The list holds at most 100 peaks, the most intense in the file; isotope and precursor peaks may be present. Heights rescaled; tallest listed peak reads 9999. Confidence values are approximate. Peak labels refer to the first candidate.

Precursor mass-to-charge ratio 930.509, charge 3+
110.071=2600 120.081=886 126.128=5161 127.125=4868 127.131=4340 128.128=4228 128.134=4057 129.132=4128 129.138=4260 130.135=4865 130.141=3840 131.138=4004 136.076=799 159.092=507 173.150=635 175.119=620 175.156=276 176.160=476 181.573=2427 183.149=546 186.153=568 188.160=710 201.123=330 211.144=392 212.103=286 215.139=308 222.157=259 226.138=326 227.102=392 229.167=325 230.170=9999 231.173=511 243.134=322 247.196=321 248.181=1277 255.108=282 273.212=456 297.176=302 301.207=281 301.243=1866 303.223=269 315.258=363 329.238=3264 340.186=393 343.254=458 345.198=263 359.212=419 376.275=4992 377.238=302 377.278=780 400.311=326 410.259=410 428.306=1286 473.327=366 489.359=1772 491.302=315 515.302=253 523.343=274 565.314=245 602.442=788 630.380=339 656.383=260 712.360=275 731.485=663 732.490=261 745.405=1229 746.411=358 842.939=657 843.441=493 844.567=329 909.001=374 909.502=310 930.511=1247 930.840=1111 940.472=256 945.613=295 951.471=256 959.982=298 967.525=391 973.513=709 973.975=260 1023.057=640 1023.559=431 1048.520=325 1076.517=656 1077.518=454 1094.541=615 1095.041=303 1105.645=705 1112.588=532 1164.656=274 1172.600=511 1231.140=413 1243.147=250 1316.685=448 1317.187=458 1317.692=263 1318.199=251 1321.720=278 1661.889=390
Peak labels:
  376.275 y1 +K[TMT6plex]
  489.359 y2 +L
  602.442 y3 +L
  731.485 y4 +E
  844.567 y5 +L
  945.613 y6 +T
  1105.645 y7 +C[Carbamidomethyl]
  1321.720 y9 +TD
  909.001 y13^2+
  1023.057 y15^2+ +LD
  1231.140 y18^2+ +VW[Oxidation]D
  329.238 b1 +[TMT6plex]-V
  428.306 b2 +V
  630.380 b3 +W[Oxidation]
  745.405 b4 +D
  973.513 b6 +LD
  565.314 b7^2+ +R
  842.939 b12^2+
  1094.541 b16^2+
  1172.600 y17-H2O^2+
  1112.588 b7-NH3
  301.243 a1
  400.311 a2
  930.511 parent^3+
  340.186 internal PLE
  159.092 immonium W
  230.170 intact tag
  126.128 reporter
  127.125 reporter
  127.131 reporter
  128.128 reporter
  128.134 reporter
  129.132 reporter
  129.138 reporter
  130.135 reporter
  130.141 reporter
  131.138 reporter
  231.173 intact tag iso1
  377.278 y1 iso1
  732.490 y4 iso1
  746.411 b4 iso1
  843.441 b12^2+ iso1
  909.502 y13^2+ iso1
  930.840 parent^3+ iso1
  1023.559 y15^2+ iso1
  1095.041 b16^2+ iso1
Top candidate: [TMT6plex]-VVW[Oxidation]DLDRPLETDC[Carbamidomethyl]TLELLK[TMT6plex]
Est. probability: 90%
Mods: a TMT 6/10/11-plex tag on the N-terminus, oxidation on W3, carbamidomethylation on C13 and a TMT 6/10/11-plex tag on K19
Calculated monoisotopic mass: 2788.5087 Da
Species: Mus musculus
Neutral mass: 2788.505 Da

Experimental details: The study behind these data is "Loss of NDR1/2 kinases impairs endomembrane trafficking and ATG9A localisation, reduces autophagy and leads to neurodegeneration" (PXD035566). Sample: Mus musculus. Sample details: strain: C57BL/6J background; material: hippocampus; time: postnatal day 20; extract: total proteome (phospho-enrichment flow-through), high-pH reversed-phase fraction; tmt mix: 5 control and 5 Ndr1/2 double knockout hippocampi; fraction: high-pH fraction 4. Proteins were digested with trypsin. Spectra were acquired by HCD fragmentation; the instrument was Orbitrap Eclipse.